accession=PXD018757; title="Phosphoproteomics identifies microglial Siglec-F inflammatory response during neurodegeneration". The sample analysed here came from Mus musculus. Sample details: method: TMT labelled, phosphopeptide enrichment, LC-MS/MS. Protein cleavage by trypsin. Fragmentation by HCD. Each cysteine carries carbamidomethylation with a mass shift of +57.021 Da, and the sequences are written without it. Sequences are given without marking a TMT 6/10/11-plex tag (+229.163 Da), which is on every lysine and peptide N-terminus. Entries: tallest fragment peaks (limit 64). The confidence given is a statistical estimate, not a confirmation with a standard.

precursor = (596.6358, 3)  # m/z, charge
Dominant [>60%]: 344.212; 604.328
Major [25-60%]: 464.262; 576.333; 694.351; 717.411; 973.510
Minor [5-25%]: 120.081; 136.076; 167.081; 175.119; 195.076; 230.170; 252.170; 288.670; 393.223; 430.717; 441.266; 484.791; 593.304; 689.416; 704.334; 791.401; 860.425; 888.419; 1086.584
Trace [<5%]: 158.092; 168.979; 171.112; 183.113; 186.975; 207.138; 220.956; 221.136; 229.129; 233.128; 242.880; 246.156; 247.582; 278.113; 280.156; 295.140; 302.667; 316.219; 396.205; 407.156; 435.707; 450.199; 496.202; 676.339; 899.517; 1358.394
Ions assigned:
mz,ion
175.119,y1 +R
246.156,y2 +A
393.223,y3 +F
464.262,y4 +A
593.304,y5 +E
694.351,y6 +T
791.401,y7 +P
396.205,y7(2+)
344.212,b1 +N
441.266,b2 +P
604.328,b3 +Y
717.411,b4 +L
158.092,y1-NH3
229.129,y2-NH3
676.339,y6-H2O
860.425,y8-H3PO4
430.717,y8-H3PO4(2+)
973.510,y9-H3PO4
1086.584,y10-H3PO4
899.517,b6-H3PO4
316.219,a1
576.333,a3
689.416,a4
120.081,imm. F
136.076,imm. Y
230.170,whole tag
Proposed peptide: NPYLLS[+79.9663]PTEAFAR
Chance of being right: 99%
Also possible: -
Monoisotopic mass: 1786.8858 Da; Matched intensity: 77%; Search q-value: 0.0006; Protein match: Disks large-associated protein 4 (Dlgap4, B1AZP2); Position in protein: 30-42; Species: Mus musculus